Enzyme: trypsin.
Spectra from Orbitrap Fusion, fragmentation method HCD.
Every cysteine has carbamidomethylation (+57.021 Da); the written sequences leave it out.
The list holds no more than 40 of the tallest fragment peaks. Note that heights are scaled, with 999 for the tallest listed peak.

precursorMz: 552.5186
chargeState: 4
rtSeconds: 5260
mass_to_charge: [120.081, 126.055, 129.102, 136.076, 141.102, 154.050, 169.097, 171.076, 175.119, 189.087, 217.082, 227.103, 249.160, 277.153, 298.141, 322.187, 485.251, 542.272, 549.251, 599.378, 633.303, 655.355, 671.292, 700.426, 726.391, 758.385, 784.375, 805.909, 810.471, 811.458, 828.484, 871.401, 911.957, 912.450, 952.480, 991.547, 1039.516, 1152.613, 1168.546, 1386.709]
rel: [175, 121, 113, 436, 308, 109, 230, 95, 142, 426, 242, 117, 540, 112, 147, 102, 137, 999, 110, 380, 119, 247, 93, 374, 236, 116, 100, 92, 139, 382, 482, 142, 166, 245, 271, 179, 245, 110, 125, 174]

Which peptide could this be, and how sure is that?
SEPAPDSHPHLSPEALGYFR (99%)

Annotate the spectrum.
120.081 (immonium F) | 136.076 (immonium Y) | 141.102 (int. PA-CO) | 169.097 (int. PA) | 175.119 (y1) | 189.087 (a2) | 217.082 (b2) | 227.103 (int. EP) | 298.141 (int. EPA) | 322.187 (y2) | 485.251 (y3) | 542.272 (y4) | 655.355 (y5) | 671.292 (int. PDSHPH) | 726.391 (y6) | 805.909 (y14^2) | 911.957 (y16^2) | 952.480 (y8) | 1039.516 (y9) | 1152.613 (y10) | 1168.546 (b11) | 1386.709 (y12)
Likely also present: LYQTPLELK (2+), giving 277.153 (b2) | 599.378 (y5) | 700.426 (y6) | 828.484 (y7) | 991.547 (y8)